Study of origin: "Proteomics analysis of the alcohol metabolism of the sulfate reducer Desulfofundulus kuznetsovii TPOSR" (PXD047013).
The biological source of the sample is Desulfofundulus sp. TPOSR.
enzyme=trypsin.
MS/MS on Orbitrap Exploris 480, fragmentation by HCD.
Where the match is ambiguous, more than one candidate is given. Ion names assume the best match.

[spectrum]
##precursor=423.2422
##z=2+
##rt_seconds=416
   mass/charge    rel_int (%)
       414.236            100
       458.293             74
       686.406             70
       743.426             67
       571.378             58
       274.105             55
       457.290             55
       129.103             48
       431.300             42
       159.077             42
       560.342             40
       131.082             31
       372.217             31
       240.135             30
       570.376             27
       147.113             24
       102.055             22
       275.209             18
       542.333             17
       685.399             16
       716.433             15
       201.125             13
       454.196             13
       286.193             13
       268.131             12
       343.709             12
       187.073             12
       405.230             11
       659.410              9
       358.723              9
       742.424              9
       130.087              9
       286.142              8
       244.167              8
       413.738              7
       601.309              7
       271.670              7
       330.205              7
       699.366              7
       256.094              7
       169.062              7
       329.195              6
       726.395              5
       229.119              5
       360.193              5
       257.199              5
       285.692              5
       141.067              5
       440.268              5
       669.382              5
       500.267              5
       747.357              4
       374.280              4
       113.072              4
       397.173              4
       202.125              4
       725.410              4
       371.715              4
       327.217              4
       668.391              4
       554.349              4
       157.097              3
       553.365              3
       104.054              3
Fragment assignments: 147.113 -> y1 +K, 275.209 -> y2 +K, 374.280 -> y3 +V, 431.300 -> y4 +G, 560.342 -> y5 +E, 659.410 -> y6 +V, 330.205 -> y6^2, 716.433 -> y7 +G, 358.723 -> y7^2, 187.073 -> b2 +EG, 286.142 -> b3 +V, 699.366 -> b7, 129.103 -> y1-H2O, 130.087 -> y1-NH3, 257.199 -> y2-H2O, 542.333 -> y5-H2O, 271.670 -> y5-H2O^2, 169.062 -> b2-H2O, 268.131 -> b3-H2O, 397.173 -> b4-H2O, 454.196 -> b5-H2O, 102.055 -> a1, 159.077 -> a2, 414.236 -> p-H2O^2
Candidate: EGVEGVKK (99%)
Mods: none | Calculated monoisotopic mass: 844.4654 Da | Precursor error: +5.2 ppm | Intensity explained: 41% | Bond coverage: 7 of 7 | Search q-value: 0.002 | Protein match: Fumarate hydratase subunit alpha (SAMN02745219_00424, A0A1M6BKT2) | Stretches of unproven order: none